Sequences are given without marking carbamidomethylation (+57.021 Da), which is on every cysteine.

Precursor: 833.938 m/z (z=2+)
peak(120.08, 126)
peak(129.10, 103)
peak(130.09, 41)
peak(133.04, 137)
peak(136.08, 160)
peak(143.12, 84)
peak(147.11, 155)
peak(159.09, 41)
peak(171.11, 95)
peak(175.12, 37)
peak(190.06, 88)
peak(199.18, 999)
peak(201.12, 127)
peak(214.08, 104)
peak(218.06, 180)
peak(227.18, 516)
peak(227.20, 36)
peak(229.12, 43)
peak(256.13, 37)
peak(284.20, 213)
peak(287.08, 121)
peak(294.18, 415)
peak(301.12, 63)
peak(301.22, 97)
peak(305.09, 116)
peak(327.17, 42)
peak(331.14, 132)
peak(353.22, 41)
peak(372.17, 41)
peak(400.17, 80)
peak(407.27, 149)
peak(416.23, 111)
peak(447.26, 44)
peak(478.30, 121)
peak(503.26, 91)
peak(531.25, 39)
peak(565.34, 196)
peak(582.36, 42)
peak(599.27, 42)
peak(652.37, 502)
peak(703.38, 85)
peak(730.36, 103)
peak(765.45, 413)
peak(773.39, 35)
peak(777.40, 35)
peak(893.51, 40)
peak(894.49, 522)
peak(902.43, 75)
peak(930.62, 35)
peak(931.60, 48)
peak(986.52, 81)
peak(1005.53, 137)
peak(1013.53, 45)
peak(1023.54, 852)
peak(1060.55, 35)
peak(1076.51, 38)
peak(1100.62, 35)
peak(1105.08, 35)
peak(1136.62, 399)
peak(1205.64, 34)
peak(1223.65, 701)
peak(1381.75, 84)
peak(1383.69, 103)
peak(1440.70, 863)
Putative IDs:
1. LLGCSLEELSSAIFK, near certain, 99%
Modified residues: only the fixed ones
Elemental formula: C74H123N17O24S
Bonds covered: 14 of 14
Protein match: Unconventional myosin-XVIIIa (MYO18A, Q92614)
Position in protein: 701-715
Protein's organism: Homo sapiens
Fragment matches:
peak(120.08, 126) <Imm-F>
peak(129.10, 103) <y1-H2O>
peak(130.09, 41) <y1-NH3>
peak(133.04, 137) <Imm-C(cam)>
peak(136.08, 160) <unassigned>
peak(143.12, 84) <int. LG-CO>
peak(147.11, 155) <y1>
peak(159.09, 41) <unassigned>
peak(171.11, 95) <int. LG>
peak(175.12, 37) <unassigned>
peak(190.06, 88) <int. GC-CO>
peak(199.18, 999) <a2>
peak(201.12, 127) <int. SL>
peak(214.08, 104) <unassigned>
peak(218.06, 180) <int. GC>
peak(227.18, 516) <b2>
peak(227.20, 36) <unassigned>
peak(229.12, 43) <unassigned>
peak(256.13, 37) <unassigned>
peak(284.20, 213) <b3>
peak(287.08, 121) <int. GCS-H2O>
peak(294.18, 415) <y2>
peak(301.12, 63) <unassigned>
peak(301.22, 97) <unassigned>
peak(305.09, 116) <int. GCS>
peak(327.17, 42) <unassigned>
peak(331.14, 132) <int. LGC>
peak(353.22, 41) <unassigned>
peak(372.17, 41) <int. LEE>
peak(400.17, 80) <unassigned>
peak(407.27, 149) <y3>
peak(416.23, 111) <unassigned>
peak(447.26, 44) <unassigned>
peak(478.30, 121) <y4>
peak(503.26, 91) <y9-H2O++>
peak(531.25, 39) <b5>
peak(565.34, 196) <y5>
peak(582.36, 42) <unassigned>
peak(599.27, 42) <unassigned>
peak(652.37, 502) <y6>
peak(703.38, 85) <unassigned>
peak(730.36, 103) <unassigned>
peak(765.45, 413) <y7>
peak(773.39, 35) <b7>
peak(777.40, 35) <y14++>
peak(893.51, 40) <unassigned>
peak(894.49, 522) <y8>
peak(902.43, 75) <b8>
peak(930.62, 35) <unassigned>
peak(931.60, 48) <unassigned>
peak(986.52, 81) <unassigned>
peak(1005.53, 137) <y9-H2O>
peak(1013.53, 45) <unassigned>
peak(1023.54, 852) <y9>
peak(1060.55, 35) <unassigned>
peak(1076.51, 38) <unassigned>
peak(1100.62, 35) <unassigned>
peak(1105.08, 35) <unassigned>
peak(1136.62, 399) <y10>
peak(1205.64, 34) <y11-H2O>
peak(1223.65, 701) <y11>
peak(1381.75, 84) <unassigned>
peak(1383.69, 103) <y12>
peak(1440.70, 863) <y13>

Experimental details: The origin of the sample is Homo sapiens. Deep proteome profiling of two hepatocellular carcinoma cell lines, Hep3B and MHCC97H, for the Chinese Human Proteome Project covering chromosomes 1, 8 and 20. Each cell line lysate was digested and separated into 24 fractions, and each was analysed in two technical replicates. Sample details: run type: fraction series; strain: Hep3B; material: cells; health: hepatocellular carcinoma; method: Q Exactive, data-dependent LC-MS/MS; fraction: fraction 19. Fragmentation method: HCD.